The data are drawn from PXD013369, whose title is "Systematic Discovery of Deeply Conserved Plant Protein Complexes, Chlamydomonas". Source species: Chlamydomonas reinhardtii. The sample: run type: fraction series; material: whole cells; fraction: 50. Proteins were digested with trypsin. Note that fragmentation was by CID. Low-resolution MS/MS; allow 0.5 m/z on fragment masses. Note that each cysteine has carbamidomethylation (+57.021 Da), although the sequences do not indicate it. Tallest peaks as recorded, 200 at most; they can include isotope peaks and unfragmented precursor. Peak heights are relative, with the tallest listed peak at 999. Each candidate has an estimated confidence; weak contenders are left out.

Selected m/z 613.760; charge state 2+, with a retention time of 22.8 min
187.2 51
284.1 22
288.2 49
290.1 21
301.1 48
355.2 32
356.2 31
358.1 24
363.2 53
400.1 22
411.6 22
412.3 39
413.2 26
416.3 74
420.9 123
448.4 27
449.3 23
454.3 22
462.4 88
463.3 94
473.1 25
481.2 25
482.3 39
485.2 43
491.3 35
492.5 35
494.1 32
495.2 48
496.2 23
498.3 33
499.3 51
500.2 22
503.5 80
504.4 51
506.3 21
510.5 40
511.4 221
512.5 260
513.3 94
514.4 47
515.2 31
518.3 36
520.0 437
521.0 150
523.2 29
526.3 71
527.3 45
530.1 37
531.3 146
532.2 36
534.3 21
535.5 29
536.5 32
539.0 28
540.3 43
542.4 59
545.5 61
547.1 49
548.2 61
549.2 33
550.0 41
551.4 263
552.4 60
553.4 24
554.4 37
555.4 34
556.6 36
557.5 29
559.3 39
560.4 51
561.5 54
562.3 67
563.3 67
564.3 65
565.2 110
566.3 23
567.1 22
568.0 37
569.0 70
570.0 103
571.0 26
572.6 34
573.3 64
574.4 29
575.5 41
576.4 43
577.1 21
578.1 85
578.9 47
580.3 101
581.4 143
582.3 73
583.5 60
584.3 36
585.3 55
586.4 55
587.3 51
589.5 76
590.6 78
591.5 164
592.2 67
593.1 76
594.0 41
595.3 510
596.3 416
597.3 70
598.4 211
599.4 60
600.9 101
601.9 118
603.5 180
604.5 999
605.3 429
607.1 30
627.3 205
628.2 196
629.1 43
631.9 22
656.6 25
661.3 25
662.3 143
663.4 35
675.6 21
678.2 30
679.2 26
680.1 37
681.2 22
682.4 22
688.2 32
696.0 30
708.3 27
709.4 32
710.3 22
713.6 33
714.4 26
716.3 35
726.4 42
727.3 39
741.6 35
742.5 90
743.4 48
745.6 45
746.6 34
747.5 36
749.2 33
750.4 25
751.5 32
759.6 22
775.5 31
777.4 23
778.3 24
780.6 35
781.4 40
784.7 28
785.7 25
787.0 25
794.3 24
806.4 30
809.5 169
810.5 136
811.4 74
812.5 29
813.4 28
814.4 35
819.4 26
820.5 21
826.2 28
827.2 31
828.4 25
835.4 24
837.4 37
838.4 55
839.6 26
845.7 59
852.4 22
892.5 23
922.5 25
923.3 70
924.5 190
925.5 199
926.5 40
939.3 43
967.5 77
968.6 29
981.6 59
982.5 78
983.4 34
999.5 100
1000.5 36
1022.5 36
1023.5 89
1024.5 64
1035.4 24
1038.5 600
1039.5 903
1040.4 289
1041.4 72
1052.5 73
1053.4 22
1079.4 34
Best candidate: SDTNM[Oxidation]MDQLR
Probability: 99%
PTMs: oxidation on M5 | Elemental formula: C46H79N15O20S2 | Explained intensity: 13% | Bond coverage: 7 of 9 | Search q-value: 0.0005 | Source protein: Uncharacterized protein (CHLRE_10g447300v5, A8HZC5) | Protein positions: 125-134 | Protein's organism: Chlamydomonas reinhardtii | Neutral mass: 1225.505 Da | Order not shown by the fragments: S1-T3
Interpreted peaks: [(288.2, "y2"), (416.3, "y3"), (462.4, "y7²⁺"), (531.3, "y4"), (532.2, "y4 isotope"), (565.2, "b5"), (566.3, "b5 isotope"), (604.5, "parent-H2O²⁺"), (662.3, "y5"), (663.4, "y5 isotope"), (809.5, "y6"), (939.3, "b8"), (1052.5, "b9"), (1053.4, "b9 isotope")]